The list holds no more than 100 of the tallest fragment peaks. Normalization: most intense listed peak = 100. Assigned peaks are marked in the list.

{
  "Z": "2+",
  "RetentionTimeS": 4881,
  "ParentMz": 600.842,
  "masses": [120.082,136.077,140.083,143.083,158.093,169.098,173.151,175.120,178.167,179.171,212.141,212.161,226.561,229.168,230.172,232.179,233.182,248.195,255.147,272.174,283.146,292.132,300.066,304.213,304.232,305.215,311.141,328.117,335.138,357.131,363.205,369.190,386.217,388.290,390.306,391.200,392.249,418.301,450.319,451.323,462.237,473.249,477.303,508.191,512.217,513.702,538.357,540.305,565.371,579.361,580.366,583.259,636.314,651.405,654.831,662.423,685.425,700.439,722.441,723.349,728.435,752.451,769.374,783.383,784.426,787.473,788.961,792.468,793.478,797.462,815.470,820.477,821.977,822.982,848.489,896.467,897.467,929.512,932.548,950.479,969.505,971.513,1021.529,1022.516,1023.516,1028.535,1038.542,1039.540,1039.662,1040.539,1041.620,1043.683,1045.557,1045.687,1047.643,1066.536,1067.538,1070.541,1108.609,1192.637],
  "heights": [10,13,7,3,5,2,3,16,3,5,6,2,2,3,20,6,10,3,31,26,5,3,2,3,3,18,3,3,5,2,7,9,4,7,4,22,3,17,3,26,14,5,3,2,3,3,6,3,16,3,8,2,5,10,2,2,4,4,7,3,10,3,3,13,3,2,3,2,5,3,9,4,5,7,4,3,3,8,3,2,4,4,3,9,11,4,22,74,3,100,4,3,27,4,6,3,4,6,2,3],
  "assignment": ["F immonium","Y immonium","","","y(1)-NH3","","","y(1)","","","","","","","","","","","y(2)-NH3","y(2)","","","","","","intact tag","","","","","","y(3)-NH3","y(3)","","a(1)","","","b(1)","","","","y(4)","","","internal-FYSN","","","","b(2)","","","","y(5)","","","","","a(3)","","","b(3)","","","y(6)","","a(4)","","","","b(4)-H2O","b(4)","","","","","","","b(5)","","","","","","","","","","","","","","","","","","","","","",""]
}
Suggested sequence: (+304.21)-LFYSNPR [99%]
Modifications: a TMTpro tag on the N-terminus
Chemical formula: C50[13C]7H86N12[15N]2O14
Matched intensity: 28%
Bonds covered: 6 of 6
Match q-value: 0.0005
From protein: Cyclin-dependent kinase-like 5 (Cdkl5, Q3UTQ8)
Location: 237-243
Precursor neutral mass: 1199.669 Da

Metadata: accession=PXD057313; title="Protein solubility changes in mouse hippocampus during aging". Sample species: Mus musculus. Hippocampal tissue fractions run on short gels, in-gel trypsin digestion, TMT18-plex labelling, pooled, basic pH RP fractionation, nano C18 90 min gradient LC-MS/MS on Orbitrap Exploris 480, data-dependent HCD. Protease: trypsin. Spectra were recorded on Orbitrap Exploris 480 using HCD fragmentation.